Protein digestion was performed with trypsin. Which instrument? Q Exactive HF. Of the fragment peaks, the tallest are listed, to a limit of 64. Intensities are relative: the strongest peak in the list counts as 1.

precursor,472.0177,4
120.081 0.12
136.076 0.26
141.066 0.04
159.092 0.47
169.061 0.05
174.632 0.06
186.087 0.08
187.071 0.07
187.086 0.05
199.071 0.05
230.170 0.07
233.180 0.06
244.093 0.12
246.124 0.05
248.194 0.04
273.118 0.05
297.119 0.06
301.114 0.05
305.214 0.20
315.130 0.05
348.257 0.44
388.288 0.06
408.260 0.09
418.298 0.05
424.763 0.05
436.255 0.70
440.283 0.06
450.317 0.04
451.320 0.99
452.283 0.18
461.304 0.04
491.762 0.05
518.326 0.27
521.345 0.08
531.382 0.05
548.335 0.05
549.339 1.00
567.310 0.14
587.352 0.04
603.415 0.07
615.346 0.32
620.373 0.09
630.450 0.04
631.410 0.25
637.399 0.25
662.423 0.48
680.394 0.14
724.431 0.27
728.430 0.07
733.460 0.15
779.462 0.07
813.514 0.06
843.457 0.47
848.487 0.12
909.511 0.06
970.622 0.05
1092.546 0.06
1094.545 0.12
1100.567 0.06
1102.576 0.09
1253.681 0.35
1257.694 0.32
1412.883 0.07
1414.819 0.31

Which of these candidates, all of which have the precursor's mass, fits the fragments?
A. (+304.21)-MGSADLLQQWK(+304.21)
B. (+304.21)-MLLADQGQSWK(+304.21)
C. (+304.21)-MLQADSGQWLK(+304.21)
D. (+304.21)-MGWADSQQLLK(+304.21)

Option B. Totals of matched b and y ions: 3 for A, 9 for B, 3 for C and 2 for D.

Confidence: 99%
Peak assignments: 549.339 is b2+; 451.320 is y1+; 436.255 is b1+; 662.423 is b3+; 159.092 is imm W; 724.431 is y3+; 637.399 is y2+; 305.214 is tag ion; 733.460 is b4+; 848.487 is b5+; 244.093 is int. DQ; 620.373 is y2-NH3+; 408.260 is a1+; 521.345 is a2+; 186.087 is int. QG; 187.071 is int. AD; 909.511 is y5+; 273.118 is int. GQS; 301.114 is int. DQG; 315.130 is int. ADQ